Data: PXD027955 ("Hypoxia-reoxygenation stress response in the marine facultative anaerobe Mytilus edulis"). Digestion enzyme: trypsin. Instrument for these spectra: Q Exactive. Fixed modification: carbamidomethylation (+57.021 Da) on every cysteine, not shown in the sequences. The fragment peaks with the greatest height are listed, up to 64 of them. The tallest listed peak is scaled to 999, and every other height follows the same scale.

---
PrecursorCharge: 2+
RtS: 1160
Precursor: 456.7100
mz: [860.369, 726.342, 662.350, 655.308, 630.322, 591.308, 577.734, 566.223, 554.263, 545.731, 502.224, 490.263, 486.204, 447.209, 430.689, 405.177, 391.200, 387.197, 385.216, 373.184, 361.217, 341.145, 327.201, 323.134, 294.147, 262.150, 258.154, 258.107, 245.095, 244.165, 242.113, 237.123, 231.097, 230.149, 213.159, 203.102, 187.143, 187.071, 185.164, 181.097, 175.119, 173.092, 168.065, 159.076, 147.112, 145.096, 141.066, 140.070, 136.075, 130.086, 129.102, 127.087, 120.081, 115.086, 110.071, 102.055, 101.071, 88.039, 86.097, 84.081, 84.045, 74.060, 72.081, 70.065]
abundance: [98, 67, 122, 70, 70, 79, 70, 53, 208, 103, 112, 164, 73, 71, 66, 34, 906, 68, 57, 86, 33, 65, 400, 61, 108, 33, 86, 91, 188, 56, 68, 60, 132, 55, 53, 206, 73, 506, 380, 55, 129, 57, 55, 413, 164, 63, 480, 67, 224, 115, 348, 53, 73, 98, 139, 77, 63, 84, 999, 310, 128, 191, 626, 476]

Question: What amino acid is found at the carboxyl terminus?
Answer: Lysine, written K.

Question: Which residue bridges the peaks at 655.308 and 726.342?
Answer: Spacing 71.034 -> alanine (A), residue mass 71.037.

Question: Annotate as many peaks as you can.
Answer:
147.112	y(1)
294.147	y(2)
391.200	y(3)
554.263	y(4)
655.308	y(5)
726.342	y(6)
187.071	b(2)
258.107	b(3)
129.102	y(1)-H2O
130.086	y(1)-NH3
230.149	y(2)-CH4SO
327.201	y(3)-CH4SO
490.263	y(4)-CH4SO
591.308	y(5)-CH4SO
662.350	y(6)-CH4SO
341.145	b(4)-H2O
159.076	a(2)
70.065	immonium P
74.060	immonium T
84.081	immonium K-NH3
88.039	immonium D
136.075	immonium Y

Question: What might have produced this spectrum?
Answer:
1. ADATYPM[+15.9949]K (99%)

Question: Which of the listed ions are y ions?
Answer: y1, y2, y3, y4, y5 and y6.

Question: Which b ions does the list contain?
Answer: b2 and b3.